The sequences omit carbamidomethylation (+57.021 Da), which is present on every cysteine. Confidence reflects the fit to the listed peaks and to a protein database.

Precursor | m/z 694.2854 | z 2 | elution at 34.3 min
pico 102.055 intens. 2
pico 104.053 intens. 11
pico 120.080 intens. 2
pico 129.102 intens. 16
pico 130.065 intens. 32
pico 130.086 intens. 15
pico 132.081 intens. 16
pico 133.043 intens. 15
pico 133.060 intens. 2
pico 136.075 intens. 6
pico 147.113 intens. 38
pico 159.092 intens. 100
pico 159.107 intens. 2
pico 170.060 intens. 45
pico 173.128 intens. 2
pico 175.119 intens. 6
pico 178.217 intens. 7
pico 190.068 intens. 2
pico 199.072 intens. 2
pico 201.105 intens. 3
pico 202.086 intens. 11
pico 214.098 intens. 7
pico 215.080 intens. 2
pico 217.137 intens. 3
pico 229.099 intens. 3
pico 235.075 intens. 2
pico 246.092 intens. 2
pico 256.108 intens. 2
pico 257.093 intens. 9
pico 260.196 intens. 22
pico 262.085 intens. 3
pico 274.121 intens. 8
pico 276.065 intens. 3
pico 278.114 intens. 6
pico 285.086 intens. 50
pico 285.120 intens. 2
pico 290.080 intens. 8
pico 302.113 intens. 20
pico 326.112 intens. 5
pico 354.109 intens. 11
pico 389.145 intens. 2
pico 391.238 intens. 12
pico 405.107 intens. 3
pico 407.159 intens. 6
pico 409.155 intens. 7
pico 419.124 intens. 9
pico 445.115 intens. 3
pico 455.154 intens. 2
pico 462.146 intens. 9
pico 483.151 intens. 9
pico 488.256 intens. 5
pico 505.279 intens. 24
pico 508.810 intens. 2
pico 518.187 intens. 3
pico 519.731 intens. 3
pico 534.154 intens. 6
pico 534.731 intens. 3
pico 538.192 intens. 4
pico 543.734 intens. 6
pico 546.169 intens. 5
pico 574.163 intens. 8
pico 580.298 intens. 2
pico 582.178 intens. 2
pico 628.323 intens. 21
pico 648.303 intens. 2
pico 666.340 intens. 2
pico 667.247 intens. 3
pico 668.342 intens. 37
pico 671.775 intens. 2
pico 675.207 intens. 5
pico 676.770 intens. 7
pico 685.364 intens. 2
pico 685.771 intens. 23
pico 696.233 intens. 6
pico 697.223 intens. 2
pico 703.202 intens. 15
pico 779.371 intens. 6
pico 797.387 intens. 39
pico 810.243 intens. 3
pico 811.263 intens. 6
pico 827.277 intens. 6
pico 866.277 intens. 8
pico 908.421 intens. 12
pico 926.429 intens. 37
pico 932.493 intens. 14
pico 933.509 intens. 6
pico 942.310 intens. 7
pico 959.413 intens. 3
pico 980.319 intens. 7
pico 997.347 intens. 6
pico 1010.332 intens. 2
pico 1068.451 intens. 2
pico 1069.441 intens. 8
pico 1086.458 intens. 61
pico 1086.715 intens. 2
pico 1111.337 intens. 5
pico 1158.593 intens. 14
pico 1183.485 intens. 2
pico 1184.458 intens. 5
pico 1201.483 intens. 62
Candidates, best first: {"WDCEEYNMIK": 0.99}
Modifications: only the fixed ones | Explained intensity: 63% | Bonds covered: 9 of 9 | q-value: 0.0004 | Neutral mass: 1386.556 Da | Peptide ends: one end was not made by the enzyme | Order not shown by the fragments: none
Peak labels:
147.113  y1
260.196  y2
391.238  y3
505.279  y4
668.342  y5
797.387  y6
926.429  y7
1086.458  y8
543.734  y8^2+
1201.483  y9
302.113  b2
462.146  b3
997.347  b7
129.102  y1-H2O
130.086  y1-NH3
488.256  y4-NH3
779.371  y6-H2O
908.421  y7-H2O
1068.451  y8-H2O
1069.441  y8-NH3
534.731  y8-H2O^2+
1183.485  y9-H2O
1184.458  y9-NH3
980.319  b7-NH3
1111.337  b8-NH3
274.121  a2
685.771  prec-NH3^2+
246.092  internal NM
262.085  internal CE-CO
276.065  internal DC
278.114  internal YN
290.080  internal CE
389.145  internal EYN-H2O
405.107  internal DCE
407.159  internal EYN
409.155  internal YNM
419.124  internal CEE
534.154  internal DCEE
538.192  internal EYNM
582.178  internal CEEY
102.055  imm. E
104.053  imm. M
133.043  imm. C(cam)
136.075  imm. Y
159.092  imm. W

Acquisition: Experimental condition: run type: standard; material: synthetic tryptic peptide pool. MS/MS on Orbitrap Fusion ETD, fragmentation by HCD. The sample consists of synthetic peptides.